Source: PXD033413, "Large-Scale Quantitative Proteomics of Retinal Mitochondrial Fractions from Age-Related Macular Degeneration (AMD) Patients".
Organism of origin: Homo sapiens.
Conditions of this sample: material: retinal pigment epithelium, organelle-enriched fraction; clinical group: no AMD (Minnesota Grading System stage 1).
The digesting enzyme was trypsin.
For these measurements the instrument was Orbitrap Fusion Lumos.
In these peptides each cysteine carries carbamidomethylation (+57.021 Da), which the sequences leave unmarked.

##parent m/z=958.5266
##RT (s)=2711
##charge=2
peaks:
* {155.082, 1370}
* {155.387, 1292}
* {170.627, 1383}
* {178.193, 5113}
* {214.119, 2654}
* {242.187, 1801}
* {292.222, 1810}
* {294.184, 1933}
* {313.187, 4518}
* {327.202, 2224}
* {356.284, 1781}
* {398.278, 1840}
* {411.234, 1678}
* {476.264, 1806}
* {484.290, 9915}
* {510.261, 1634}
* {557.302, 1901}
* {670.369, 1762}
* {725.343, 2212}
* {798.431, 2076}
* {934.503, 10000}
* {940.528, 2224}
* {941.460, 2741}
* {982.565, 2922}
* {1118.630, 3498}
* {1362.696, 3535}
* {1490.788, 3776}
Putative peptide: GGVVLKEDALPGQKTEFK
Reliability: 90%
Modified residues: none | Elemental formula: C86H142N22O27 | Theoretical neutral mass: 1915.0415 Da | Intensity explained: 50% | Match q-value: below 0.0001 | From protein: Basigin (BSG, P35613) | Protein's organism: Homo sapiens
Identified fragments:
mz,ion
155.082,internal PG
214.119,b3
242.187,internal LK
294.184,y2
313.187,b4
411.234,internal PGQK
798.431,b8
934.503,y8
982.565,b10
1118.630,y10
1362.696,y12
1490.788,y13